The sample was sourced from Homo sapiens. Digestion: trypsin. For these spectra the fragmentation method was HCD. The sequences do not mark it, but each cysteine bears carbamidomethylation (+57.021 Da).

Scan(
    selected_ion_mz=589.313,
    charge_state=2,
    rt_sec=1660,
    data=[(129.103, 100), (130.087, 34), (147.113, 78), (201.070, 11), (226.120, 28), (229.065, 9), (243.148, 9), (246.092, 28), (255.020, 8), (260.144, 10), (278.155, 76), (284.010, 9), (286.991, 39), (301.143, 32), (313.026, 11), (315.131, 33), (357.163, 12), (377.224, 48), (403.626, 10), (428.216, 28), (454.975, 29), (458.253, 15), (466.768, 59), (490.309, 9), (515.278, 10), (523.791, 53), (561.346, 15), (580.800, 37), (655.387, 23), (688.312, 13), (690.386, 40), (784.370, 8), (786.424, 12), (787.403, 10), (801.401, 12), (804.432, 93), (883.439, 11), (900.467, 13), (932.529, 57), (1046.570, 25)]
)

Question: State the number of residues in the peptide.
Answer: Number of residues: 10.

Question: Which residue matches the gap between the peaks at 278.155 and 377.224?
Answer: They sit 99.069 apart, and that matches valine (V) (residue mass 99.068).

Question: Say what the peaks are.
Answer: y1-H2O = 129.103 | y7 = 804.432 | y1 = 147.113 | y2 = 278.155 | y8++ = 466.768 | y8 = 932.529 | y9++ = 523.791 | y3 = 377.224 | y6 = 690.386 | prec-NH3++ = 580.800 | y1-NH3 = 130.087 | int. NEA = 315.131 | int. NEAI = 428.216 | b2 = 246.092 | y9 = 1046.570 | y8-NH3++ = 458.253 | y5 = 561.346 | b6 = 688.312 | b8 = 900.467 | y7-H2O = 786.424 | b7 = 801.401 | b3-NH3 = 357.163 | b8-NH3 = 883.439 | y7-NH3 = 787.403 | y2-H2O = 260.144 | y9-NH3++ = 515.278 | int. NK = 243.148 | y4 = 490.309 | b2-NH3 = 229.065 | b7-NH3 = 784.370

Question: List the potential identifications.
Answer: MNKNEAIVMK, 99%